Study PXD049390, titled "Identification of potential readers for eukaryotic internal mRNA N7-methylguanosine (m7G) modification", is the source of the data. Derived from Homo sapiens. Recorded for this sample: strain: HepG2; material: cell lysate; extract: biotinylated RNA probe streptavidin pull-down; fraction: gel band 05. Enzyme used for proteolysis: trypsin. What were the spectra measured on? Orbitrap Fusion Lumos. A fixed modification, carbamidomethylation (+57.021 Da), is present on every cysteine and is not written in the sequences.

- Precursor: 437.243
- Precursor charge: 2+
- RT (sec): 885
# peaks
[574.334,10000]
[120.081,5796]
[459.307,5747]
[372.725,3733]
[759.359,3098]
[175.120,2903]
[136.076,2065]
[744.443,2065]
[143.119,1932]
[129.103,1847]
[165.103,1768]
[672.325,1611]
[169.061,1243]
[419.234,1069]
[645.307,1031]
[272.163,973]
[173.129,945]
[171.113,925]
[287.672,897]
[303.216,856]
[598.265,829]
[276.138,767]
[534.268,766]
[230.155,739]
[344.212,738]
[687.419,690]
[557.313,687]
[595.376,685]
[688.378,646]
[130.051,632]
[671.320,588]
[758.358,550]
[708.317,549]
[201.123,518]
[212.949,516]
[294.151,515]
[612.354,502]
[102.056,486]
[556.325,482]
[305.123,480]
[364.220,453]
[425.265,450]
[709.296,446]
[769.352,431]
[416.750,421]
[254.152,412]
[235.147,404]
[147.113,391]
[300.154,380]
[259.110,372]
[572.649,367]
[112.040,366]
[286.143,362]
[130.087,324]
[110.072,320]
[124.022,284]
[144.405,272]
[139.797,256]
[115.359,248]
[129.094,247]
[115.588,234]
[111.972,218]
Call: [+42.0106]-SGLDGVKR (firm)
PTMs: acetylation on the N-terminus
Theoretical neutral mass: 872.4716 Da
Cleavages seen: 6 of 7
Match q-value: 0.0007
Organism: Homo sapiens
Stretches of unproven order: G5-V6
Matched peaks:
- a1, 102.06
- b1, 130.05
- GL-CO internal, 143.12
- b2-H2O, 169.06
- GL internal, 171.11
- y1, 175.12
- y4++, 230.16
- a3, 272.16
- GLD internal, 286.14
- y5++, 287.67
- b3, 300.15
- y2, 303.22
- y6++, 344.21
- y7++, 372.73
- y4, 459.31
- y5-H2O, 556.33
- y5-NH3, 557.31
- y5, 574.33
- y6, 687.42
- y7, 744.44